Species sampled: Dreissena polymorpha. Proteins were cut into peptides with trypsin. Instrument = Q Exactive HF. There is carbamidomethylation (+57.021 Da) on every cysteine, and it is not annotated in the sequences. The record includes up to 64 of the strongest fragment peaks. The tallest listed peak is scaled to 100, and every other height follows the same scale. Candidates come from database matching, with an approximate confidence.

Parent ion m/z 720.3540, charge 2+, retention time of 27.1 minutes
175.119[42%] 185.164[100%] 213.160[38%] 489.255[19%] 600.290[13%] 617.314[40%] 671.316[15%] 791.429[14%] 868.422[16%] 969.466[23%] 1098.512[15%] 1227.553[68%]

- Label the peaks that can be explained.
  175.12 = y1 +R, 489.26 = y3 +WQ, 617.31 = y4 +Q, 868.42 = y6 +NH, 969.47 = y7 +T, 1098.51 = y8 +E, 1227.55 = y9 +E, 213.16 = b2 +VI, 600.29 = y4-17, 185.16 = a2

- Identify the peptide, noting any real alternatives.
  VIEETNHQWQR
Certainty: 99%